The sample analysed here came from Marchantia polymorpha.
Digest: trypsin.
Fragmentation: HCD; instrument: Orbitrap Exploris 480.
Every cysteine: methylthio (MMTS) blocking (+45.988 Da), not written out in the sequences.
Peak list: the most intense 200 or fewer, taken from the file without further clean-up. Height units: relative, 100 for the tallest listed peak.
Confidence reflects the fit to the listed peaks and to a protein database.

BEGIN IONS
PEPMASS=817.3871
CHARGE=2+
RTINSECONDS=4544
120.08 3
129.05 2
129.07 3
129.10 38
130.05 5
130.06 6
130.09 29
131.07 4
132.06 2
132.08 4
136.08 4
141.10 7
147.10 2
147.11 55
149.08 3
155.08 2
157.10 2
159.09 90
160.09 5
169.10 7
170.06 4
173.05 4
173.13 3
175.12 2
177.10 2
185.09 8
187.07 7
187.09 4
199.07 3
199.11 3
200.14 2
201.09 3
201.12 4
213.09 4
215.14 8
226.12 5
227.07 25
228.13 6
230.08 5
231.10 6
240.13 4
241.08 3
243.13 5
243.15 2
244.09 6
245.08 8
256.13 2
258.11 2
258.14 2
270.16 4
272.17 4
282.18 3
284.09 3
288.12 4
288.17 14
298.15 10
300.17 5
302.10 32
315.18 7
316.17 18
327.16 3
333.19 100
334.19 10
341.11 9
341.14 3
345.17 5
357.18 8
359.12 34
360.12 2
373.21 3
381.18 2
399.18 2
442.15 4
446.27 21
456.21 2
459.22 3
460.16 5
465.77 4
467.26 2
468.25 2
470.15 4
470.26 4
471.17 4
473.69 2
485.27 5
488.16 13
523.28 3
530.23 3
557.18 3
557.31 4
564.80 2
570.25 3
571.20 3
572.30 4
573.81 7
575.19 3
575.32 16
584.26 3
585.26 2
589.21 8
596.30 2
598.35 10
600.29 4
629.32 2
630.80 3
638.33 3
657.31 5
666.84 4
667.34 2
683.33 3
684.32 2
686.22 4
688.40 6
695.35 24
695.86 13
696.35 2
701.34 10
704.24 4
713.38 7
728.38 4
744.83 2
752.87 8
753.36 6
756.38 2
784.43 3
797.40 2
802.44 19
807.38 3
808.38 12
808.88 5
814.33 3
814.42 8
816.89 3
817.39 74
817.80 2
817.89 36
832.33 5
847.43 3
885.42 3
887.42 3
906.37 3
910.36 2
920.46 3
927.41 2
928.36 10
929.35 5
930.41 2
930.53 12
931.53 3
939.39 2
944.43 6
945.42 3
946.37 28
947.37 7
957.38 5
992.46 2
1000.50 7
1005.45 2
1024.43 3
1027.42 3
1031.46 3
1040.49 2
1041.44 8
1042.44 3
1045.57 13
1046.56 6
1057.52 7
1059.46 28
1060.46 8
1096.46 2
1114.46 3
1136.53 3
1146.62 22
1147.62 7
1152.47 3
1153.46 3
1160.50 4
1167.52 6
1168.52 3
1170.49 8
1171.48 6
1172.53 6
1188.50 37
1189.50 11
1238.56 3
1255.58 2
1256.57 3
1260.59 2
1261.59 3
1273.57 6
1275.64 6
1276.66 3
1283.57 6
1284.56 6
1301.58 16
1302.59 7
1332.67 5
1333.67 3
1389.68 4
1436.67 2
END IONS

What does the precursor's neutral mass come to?
1632.760 Da, from (m/z − 1.00728) × 2.

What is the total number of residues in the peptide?
Its length is 14 residues.

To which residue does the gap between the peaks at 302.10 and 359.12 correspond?
Between the peaks lies a gap of 57.02, matching glycine (G), for which the residue mass is 57.02.

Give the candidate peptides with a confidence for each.
(ac)-SDGGETDKNIEIWK
Posterior probability: 99%

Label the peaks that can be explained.
y1-H2O = 129.10, b1 = 130.05, y1-NH3 = 130.09, y1 = 147.11, imm W = 159.09, imm W 13C = 160.09, int. DG = 173.05, int. GE = 187.07, int. NI-CO = 200.14, int. ET-H2O = 213.09, int. IE-CO = 215.14, b2-H2O = 227.07, int. NI = 228.13, int. DGG = 230.08, int. ET = 231.10, int. IE = 243.13, int. KN = 243.15, int. GGE = 244.09, b2 = 245.08, int. IW-CO = 272.17, b3-H2O = 284.09, int. GET = 288.12, int. IW = 300.17, b3 = 302.10, y2-H2O = 315.18, y2-NH3 = 316.17, int. TDK-H2O = 327.16, y2 = 333.19, y2 13C = 334.19, b4-H2O = 341.11, int. TDK = 345.17, int. NIE = 357.18, b4 = 359.12, b4 13C = 360.12, y3 = 446.27, int. TDKN = 459.22, a5 = 460.16, y7++ = 465.77, b5-H2O = 470.15, int. NIEI = 470.26, b9++ = 473.69, int. KNIE = 485.27, b5 = 488.16, y8++ = 523.28, b10++ = 530.23, y4-H2O = 557.31, y9-H2O++ = 564.80, b6-H2O = 571.20, y9++ = 573.81, y4 = 575.32, b6 = 589.21, y10-H2O++ = 629.32, y10++ = 638.33, y11++ = 666.84, y11++ 13C = 667.34, b7-H2O = 686.22, y5 = 688.40, y12++ = 695.35, y12++ 13C = 695.86, b7 = 704.24, y13++ = 752.87, y6-H2O = 784.43, y6 = 802.44, parent-H2O++ = 808.38, parent-H2O++ 13C = 808.88, parent++ = 817.39, parent++ 13C = 817.89, b8 = 832.33, b9-H2O = 928.36, b9-NH3 = 929.35, y7 = 930.53, y7 13C = 931.53, b9 = 946.37, b9 13C = 947.37, a10 = 1031.46, b10-H2O = 1041.44, b10-H2O 13C = 1042.44, y8 = 1045.57, b10 = 1059.46, b10 13C = 1060.46, y9 = 1146.62, y9 13C = 1147.62, a11 = 1160.50, b11-H2O = 1170.49, b11 = 1188.50, b11 13C = 1189.50, y10 = 1275.64, b12-H2O = 1283.57, b12 = 1301.58, b12 13C = 1302.59, y11 = 1332.67, y11 13C = 1333.67

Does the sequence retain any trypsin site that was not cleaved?
Yes, 1: after K8.